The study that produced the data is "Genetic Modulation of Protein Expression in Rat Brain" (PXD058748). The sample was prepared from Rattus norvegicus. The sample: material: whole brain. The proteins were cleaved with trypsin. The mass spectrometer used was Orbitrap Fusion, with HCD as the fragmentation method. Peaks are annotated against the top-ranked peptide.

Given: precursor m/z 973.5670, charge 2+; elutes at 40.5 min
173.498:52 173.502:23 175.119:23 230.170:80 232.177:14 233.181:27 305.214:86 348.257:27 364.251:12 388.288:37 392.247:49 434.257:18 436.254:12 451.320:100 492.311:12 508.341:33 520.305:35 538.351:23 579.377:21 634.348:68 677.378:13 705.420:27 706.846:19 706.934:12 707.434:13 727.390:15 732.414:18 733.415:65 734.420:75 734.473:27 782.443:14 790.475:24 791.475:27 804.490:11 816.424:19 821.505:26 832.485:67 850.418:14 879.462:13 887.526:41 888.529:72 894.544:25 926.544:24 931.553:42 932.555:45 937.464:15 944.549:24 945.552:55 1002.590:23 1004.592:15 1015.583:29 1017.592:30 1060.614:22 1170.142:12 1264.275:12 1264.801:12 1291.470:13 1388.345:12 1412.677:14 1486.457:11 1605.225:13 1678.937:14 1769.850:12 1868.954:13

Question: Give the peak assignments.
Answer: [(305.214, "whole tag"), (364.251, "a1"), (392.247, "b1"), (451.320, "y1"), (492.311, "a3"), (508.341, "y2"), (520.305, "b3"), (579.377, "y3"), (634.348, "b4"), (705.420, "a5"), (733.415, "b5"), (790.475, "y5"), (804.490, "a6"), (832.485, "b6"), (887.526, "y6"), (931.553, "b7"), (932.555, "b7 isotope"), (944.549, "y7"), (1002.590, "b8"), (1015.583, "y8")]

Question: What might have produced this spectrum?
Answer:
  [+304.2071]-SGANVVVAGPPNAGK[+304.2071]	99%